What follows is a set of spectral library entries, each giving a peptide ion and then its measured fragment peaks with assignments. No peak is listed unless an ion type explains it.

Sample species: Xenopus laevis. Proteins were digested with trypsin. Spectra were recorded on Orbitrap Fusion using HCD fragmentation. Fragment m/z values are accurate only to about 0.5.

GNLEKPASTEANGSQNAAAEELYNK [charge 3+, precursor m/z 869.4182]
937.39, 999 = y8
424.14, 969 = y3
129.07, 737 = y1-H2O
261.17, 640 = y2
136.03, 567 = imm. Y
835.75, 556 = b17++
414.11, 531 = b4
795.21, 478 = y6
1009.46, 476 = b10-H2O
537.26, 436 = y4
1122.45, 413 = y10
285.11, 411 = b3
172.14, 410 = b2
147.09, 396 = y1
666.38, 383 = y5
1269.63, 380 = b13
1173.53, 373 = b23++
1250.60, 330 = y11
1008.62, 320 = y9
1123.60, 254 = y10 M+1
Chance of being right: 99%

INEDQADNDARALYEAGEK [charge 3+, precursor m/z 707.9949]
129.13, 999 = y1-H2O
947.95, 921 = y17++
147.13, 760 = y1
136.10, 535 = imm. Y
554.31, 528 = y10++
404.13, 502 = y4
761.90, 498 = y14++
1004.97, 485 = y18++
825.85, 394 = y15++
883.32, 302 = y16++
228.22, 275 = b2
996.11, 259 = y18-H2O++
333.22, 207 = y3
Chance of being right: 99%

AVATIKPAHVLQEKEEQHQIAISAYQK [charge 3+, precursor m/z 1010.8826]
1224.47, 999 = y21++
1288.21, 619 = y22++
780.34, 520 = y7
438.15, 410 = y3
1162.00, 403 = b21++
1005.58, 349 = b18++
343.17, 293 = b4
456.22, 264 = b5
901.68, 256 = y15++
138.05, 237 = y2++
680.10, 201 = b13++
257.10, 199 = y2-H2O
1395.59, 188 = y24++
136.14, 186 = imm. Y
129.09, 185 = y1-H2O
275.41, 184 = y2
596.22, 181 = y5
1140.34, 178 = y19++
551.70, 165 = b11++
1358.76, 158 = b13
Chance of being right: 99%

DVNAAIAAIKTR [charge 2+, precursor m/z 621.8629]
772.48, 999 = y7
659.35, 920 = y6
843.45, 655 = y8
187.14, 624 = a2
215.12, 542 = b2
329.09, 500 = b3
660.40, 454 = y6 M+1
400.09, 445 = b4
1028.57, 397 = y10
773.51, 392 = y7 M+1
588.25, 362 = y5
471.08, 338 = b5
175.09, 334 = y1
914.47, 322 = y9
457.88, 288 = y9++
404.09, 265 = y3
1029.55, 249 = y10 M+1
915.51, 222 = y9 M+1
564.49, 201 = y11++
514.76, 178 = y10++
726.39, 116 = b8
Chance of being right: 99%